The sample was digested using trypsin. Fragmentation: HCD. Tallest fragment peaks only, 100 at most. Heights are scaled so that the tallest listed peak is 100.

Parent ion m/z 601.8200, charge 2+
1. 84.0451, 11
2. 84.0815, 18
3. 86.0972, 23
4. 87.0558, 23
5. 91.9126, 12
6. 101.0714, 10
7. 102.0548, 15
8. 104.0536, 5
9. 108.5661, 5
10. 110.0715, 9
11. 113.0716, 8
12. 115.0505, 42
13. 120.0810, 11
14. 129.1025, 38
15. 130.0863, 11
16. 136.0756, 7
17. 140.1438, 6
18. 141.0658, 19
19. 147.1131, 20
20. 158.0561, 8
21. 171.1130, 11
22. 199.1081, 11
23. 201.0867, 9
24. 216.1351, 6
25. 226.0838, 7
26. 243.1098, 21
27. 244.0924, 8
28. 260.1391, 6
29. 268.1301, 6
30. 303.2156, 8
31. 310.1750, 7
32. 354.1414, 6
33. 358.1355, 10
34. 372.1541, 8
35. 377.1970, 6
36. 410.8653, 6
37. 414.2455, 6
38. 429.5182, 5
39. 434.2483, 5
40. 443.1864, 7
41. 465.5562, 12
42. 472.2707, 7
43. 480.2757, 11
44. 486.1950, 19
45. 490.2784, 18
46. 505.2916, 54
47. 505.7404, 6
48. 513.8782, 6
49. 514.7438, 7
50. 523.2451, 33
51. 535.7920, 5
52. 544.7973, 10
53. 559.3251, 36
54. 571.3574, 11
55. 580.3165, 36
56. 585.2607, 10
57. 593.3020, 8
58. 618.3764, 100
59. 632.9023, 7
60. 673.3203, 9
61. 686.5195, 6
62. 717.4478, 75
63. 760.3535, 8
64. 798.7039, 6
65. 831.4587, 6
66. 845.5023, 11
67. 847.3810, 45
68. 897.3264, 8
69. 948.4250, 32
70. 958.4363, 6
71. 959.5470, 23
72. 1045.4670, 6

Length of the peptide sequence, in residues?
Residues: 10.

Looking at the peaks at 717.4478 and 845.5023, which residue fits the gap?
Spacing 128.0545 -> glutamine (Q), residue mass 128.0586.

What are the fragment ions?
y5 at 618.38 | y6 at 717.45 | y4 at 505.29 | b1 at 115.05 | y1-H2O at 129.10 | L/I immonium at 86.10 | a1 at 87.06 | y8 at 959.55 | int. NQ at 243.11 | y1 at 147.11 | b4 at 486.20 | K-NH3 immonium at 84.08 | E immonium at 102.05 | y8 2+ at 480.28 | y1-NH3 at 130.09 | y7 at 845.50 | E-H2O immonium at 84.05 | Q immonium at 101.07 | y9 2+ at 544.80 | b3 at 358.14 | b5 at 585.26 | p-NH3 2+ at 593.30 | b2 at 244.09 | int. ENQ at 372.15 | y2 at 303.22 | b2-H2O at 226.08 | int. LAMR at 472.27 | int. ENQ-H2O at 354.14 | y9-H2O 2+ at 535.79 | M immonium at 104.05

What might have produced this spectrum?
1) (+43.01)-AENQVLAMRK	very strong, 99%

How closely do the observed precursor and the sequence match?
Compared with the calculated m/z (601.8191), the error amounts to +1.4 ppm.

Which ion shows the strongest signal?
The peak at m/z 618.3764 is assigned to y5, which represents the last 5 residues (LAMRK), charge 1+.